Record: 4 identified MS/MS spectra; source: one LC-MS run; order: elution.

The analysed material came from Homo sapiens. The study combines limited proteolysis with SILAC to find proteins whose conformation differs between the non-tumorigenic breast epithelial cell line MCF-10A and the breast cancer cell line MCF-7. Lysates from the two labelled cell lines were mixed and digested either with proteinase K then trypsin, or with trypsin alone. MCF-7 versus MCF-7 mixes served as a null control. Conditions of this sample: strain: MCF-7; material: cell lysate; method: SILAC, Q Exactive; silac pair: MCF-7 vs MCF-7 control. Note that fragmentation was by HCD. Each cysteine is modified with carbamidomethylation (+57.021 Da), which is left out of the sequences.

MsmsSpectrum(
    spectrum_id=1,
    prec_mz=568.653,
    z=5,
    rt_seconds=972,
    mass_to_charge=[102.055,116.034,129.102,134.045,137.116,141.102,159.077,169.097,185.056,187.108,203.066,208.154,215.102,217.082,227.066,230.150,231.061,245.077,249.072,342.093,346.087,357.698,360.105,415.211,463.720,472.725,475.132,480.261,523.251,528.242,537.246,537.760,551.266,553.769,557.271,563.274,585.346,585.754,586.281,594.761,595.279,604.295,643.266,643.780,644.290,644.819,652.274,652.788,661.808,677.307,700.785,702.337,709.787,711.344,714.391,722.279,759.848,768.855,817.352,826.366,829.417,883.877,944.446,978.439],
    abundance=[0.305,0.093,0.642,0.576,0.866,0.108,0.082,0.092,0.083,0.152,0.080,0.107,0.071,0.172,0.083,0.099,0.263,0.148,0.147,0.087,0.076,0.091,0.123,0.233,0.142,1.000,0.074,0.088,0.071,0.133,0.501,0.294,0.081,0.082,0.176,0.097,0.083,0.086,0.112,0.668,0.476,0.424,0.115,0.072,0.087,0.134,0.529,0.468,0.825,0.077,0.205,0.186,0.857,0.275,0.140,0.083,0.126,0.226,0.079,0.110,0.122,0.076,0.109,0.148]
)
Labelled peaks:
| m/z | ion |
|---|---|
| 134.045 | y1 |
| 249.072 | y2 |
| 722.279 | y6 |
| 978.439 | y8 |
| 553.769 | y9++ |
| 604.295 | y10++ |
| 661.808 | y11++ |
| 711.344 | y12++ |
| 768.855 | y13++ |
| 826.366 | y14++ |
| 883.877 | y15++ |
| 159.077 | b2 |
| 585.346 | b6 |
| 714.391 | b7 |
| 357.698 | b7++ |
| 829.417 | b8 |
| 415.211 | b8++ |
| 944.446 | b9 |
| 472.725 | b9++ |
| 537.246 | b10++ |
| 594.761 | b11++ |
| 652.274 | b12++ |
| 709.787 | b13++ |
| 116.034 | y1-H2O |
| 231.061 | y2-H2O |
| 360.105 | y3-H2O |
| 475.132 | y4-H2O |
| 702.337 | y12-H2O++ |
| 759.848 | y13-H2O++ |
| 463.720 | b9-H2O++ |
| 528.242 | b10-H2O++ |
| 585.754 | b11-H2O++ |
| 643.266 | b12-H2O++ |
| 700.785 | b13-H2O++ |
| 187.108 | int. DV-CO |
| 215.102 | int. DV |
| 217.082 | int. DT |
| 227.066 | int. ED-H2O |
| 230.150 | int. TK |
| 245.077 | int. ED |
| 346.087 | int. DDD |
| 102.055 | immonium E |
Putative peptide: TGKRAAEDDEDDDVDTKKQKTDEDD
ID confidence: secure, 99%
Chemical formula: C111H179N33O54; Bond coverage: 16 of 24

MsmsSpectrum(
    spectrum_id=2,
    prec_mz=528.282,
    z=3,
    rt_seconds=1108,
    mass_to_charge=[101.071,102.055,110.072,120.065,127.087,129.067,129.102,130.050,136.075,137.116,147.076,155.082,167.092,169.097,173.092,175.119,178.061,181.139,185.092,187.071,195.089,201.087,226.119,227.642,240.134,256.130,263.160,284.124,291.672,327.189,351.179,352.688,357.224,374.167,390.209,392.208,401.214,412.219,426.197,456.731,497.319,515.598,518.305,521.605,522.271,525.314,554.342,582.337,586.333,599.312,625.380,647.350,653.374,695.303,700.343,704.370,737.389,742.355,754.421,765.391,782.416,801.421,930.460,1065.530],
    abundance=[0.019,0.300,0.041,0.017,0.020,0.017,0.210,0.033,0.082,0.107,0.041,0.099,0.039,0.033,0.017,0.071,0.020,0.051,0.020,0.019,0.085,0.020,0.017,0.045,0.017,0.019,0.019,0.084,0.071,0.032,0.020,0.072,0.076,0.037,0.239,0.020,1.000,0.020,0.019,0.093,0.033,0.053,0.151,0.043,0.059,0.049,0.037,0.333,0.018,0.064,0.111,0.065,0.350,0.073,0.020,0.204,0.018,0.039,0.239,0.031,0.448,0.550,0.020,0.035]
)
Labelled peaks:
| m/z | ion |
|---|---|
| 175.119 | y1 |
| 390.209 | y4 |
| 518.305 | y5 |
| 647.350 | y6 |
| 704.370 | y7 |
| 352.688 | y7++ |
| 801.421 | y8 |
| 401.214 | y8++ |
| 930.460 | y9 |
| 357.224 | b3 |
| 227.642 | b4++ |
| 525.314 | b5 |
| 263.160 | b5++ |
| 582.337 | b6 |
| 291.672 | b6++ |
| 653.374 | b7 |
| 327.189 | b7++ |
| 782.416 | b8 |
| 1065.530 | b11 |
| 392.208 | y8-H2O++ |
| 456.731 | y9-H2O++ |
| 765.391 | b8-NH3 |
| 497.319 | a5 |
| 554.342 | a6 |
| 625.380 | a7 |
| 754.421 | a8 |
| 101.071 | int. AG-CO |
| 127.087 | int. PG-CO |
| 129.067 | int. AG |
| 155.082 | int. PG |
| 169.097 | int. PA |
| 173.092 | int. AE-CO |
| 187.071 | int. GE |
| 201.087 | int. AE |
| 226.119 | int. PAG |
| 284.124 | int. EPG |
| 412.219 | int. PGEK |
| 426.197 | int. PAGAE |
| 102.055 | immonium E |
Putative peptide: RSIPAGAEPGEKGSAR
ID confidence: secure, 99%
Chemical formula: C65H111N23O23; Bond coverage: 11 of 15

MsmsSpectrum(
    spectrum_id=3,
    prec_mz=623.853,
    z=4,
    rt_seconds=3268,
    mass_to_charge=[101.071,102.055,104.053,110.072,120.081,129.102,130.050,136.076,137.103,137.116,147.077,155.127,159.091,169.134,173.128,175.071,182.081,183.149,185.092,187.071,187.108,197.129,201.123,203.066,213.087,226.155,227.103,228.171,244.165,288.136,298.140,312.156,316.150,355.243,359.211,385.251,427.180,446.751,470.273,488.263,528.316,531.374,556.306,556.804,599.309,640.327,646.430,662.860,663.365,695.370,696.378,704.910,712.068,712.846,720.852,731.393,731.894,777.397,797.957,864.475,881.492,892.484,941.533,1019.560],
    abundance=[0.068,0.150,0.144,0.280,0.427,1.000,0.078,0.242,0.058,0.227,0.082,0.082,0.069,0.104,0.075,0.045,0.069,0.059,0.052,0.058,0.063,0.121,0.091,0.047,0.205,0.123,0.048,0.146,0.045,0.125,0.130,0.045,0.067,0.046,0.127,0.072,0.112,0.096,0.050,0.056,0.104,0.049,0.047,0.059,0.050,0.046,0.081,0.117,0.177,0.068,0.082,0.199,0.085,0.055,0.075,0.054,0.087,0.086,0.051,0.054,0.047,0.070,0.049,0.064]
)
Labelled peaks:
| m/z | ion |
|---|---|
| 147.077 | y1 |
| 528.316 | y5 |
| 385.251 | y7++ |
| 941.533 | y9 |
| 704.910 | y13++ |
| 470.273 | y13+++ |
| 797.957 | y15++ |
| 712.068 | y20+++ |
| 228.171 | b2 |
| 359.211 | b3 |
| 130.050 | y1-NH3 |
| 101.071 | immonium Q |
| 102.055 | immonium E |
| 104.053 | immonium M |
Putative peptide: VKMPDVDISVPKIEGDLKGPKVQ
ID confidence: probable, 90%
Chemical formula: C111H190N28O34S; Bond coverage: 8 of 22

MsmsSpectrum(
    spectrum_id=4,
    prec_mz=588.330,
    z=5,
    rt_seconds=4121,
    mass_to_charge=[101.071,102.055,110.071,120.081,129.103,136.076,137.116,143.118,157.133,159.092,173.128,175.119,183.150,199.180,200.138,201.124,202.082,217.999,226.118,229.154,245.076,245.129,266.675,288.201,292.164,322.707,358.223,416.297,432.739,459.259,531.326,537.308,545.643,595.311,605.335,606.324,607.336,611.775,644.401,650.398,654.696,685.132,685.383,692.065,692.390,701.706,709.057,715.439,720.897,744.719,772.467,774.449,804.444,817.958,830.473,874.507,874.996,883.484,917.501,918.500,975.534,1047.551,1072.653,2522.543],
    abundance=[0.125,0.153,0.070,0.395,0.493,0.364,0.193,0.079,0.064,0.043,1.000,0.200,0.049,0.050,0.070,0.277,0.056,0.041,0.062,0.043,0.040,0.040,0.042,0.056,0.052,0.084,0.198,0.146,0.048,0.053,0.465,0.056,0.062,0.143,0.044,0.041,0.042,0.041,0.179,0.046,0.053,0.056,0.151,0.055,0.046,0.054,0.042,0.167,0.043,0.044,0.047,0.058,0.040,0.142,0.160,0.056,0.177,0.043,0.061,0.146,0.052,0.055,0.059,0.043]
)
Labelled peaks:
| m/z | ion |
|---|---|
| 175.119 | y1 |
| 288.201 | y2 |
| 416.297 | y3 |
| 531.326 | y4 |
| 644.401 | y5 |
| 322.707 | y5++ |
| 715.439 | y6 |
| 358.223 | y6++ |
| 830.473 | y7 |
| 917.501 | y8 |
| 459.259 | y8++ |
| 595.311 | y11++ |
| 605.335 | y16+++ |
| 692.065 | y18+++ |
| 201.124 | b2 |
| 606.324 | b5 |
| 817.958 | b13++ |
| 545.643 | b13+++ |
| 874.507 | b14++ |
| 200.138 | y3-NH3++ |
| 173.128 | a2 |
| 202.082 | int. SN |
| 292.164 | int. YK |
| 102.055 | immonium E |
| 120.081 | immonium F |
| 136.076 | immonium Y |
| 918.500 | y8 isotope |
Putative peptide: SLYKNKEIFLRELISNASDALDKIR as its M+1 isotope
ID confidence: probable, 85%
Also possible: something unlisted (outside chance, 15%)
Chemical formula: C131H218N36O40; Bond coverage: 14 of 24